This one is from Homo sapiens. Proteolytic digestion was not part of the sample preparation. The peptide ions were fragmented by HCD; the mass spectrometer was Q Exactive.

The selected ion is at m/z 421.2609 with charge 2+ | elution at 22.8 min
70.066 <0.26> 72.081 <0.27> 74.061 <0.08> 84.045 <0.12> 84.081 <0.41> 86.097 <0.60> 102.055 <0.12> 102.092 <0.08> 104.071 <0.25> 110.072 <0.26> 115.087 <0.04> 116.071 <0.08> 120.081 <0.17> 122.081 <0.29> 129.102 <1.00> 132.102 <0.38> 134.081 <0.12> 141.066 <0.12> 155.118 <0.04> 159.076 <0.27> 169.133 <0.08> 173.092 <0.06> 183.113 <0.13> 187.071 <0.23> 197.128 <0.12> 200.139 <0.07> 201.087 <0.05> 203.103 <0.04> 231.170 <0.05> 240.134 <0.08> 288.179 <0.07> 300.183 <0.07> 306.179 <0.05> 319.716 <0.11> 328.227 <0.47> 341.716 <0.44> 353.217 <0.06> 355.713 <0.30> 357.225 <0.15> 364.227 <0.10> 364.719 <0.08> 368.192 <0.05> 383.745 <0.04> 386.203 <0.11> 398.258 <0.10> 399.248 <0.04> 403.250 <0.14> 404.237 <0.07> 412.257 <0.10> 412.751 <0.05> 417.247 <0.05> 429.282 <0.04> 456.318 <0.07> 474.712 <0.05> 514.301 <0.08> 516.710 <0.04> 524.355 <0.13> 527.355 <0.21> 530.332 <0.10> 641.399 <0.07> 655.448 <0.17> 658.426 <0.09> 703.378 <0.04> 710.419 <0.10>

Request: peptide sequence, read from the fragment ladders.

The neutral mass of the precursor (m/z 421.2609, 2+) is 840.507 Da.

y ions in order from the C-terminus, measured from water plus a proton (19.018):
y1 132.102: +113.084 = L/I
y2 231.170: +99.068 = V
y3 328.227: +97.057 = P
y4 456.318: +128.091 = K
y5 527.355: +71.037 = A
y6 655.448: +128.093 = K
Gap between the last y ion and the whole peptide (MH+): 186.07 = a gap, perhaps W, or A + D, or E + G

b series read N-terminus first; origin at a proton (1.007):
b? 187.071: +186.064 = a gap, perhaps W, or A + D, or E + G
b? 386.203: +199.132 = a gap, perhaps A + K
b? 514.301: +128.098 = K
b? 710.419: +196.118 = a gap, perhaps P + V
MH+ - H2O - last b ion: 113.08 = L/I

From these steps alone: <gap 186.064>KAKPVL. L is written for L/I.

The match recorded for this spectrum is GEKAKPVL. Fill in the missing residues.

186.064 = GE (calculated 186.064)
Whole peptide: calculated 840.507 Da, measured 840.507.

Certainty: 99%
Fragment assignments: immonium P = 70.066 | immonium V = 72.081 | immonium E-18 = 84.045 | immonium K-17 = 84.081 | immonium L/I = 86.097 | immonium E = 102.055 | y1 = 132.102 | a2 = 159.076 | internal PV-28 = 169.133 | b2 = 187.071 | internal PV = 197.128 | internal KA = 200.139 | y2 = 231.170 | b6^2 = 306.179 | y6-17^2 = 319.716 | y3 = 328.227 | b7^2 = 355.713 | b4-18 = 368.192 | y7-18^2 = 383.745 | b4 = 386.203 | p-18^2 = 412.257 | p-17^2 = 412.751 | y4 = 456.318 | b5 = 514.301 | y5 = 527.355 | y6 = 655.448 | b7 = 710.419